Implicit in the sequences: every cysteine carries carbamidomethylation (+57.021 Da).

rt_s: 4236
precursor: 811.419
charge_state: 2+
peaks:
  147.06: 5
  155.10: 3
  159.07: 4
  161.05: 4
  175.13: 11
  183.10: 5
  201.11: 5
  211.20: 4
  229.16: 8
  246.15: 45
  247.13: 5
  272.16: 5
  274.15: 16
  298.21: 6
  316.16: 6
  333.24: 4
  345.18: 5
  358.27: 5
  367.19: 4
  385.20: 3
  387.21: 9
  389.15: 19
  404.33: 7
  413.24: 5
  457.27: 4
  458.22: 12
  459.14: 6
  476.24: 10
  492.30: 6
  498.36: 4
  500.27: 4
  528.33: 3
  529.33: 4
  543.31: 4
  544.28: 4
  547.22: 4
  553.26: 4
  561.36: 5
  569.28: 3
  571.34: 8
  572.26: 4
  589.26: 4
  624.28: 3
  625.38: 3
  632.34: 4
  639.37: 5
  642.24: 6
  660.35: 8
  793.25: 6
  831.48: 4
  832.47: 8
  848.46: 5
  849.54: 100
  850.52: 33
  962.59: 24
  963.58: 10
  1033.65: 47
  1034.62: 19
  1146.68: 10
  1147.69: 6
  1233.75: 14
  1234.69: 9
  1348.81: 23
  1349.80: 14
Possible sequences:
  CLDSLAIPLFTSER, 0.99
Modifications: only the fixed ones; Theoretical neutral mass: 1620.8181 Da; Matched intensity: 73%; Backbone bonds with an ion: 9 of 13; Observed mass: 1620.823 Da
Peak identities: y1 = 175.13 | a2 = 246.15 | b2 = 274.15 | b3 = 389.15 | b4-H2O = 458.22 | b4 = 476.24 | y4 = 492.30 | a5 = 561.36 | b5-H2O = 571.34 | b5 = 589.26 | a6 = 632.34 | y5 = 639.37 | b6 = 660.35 | y7-H2O = 831.48 | y7-NH3 = 832.47 | y7 = 849.54 | y7 isotope = 850.52 | y8 = 962.59 | y8 isotope = 963.58 | y9 = 1033.65 | y9 isotope = 1034.62 | y10 = 1146.68 | y10 isotope = 1147.69 | y11 = 1233.75 | y11 isotope = 1234.69 | y12 = 1348.81 | y12 isotope = 1349.80

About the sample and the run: This one is from Trypanosoma brucei. Cleavage enzyme: trypsin. How were the spectra acquired? On Orbitrap Fusion Lumos, using HCD. The fragment scans are low resolution (about ±0.5 m/z).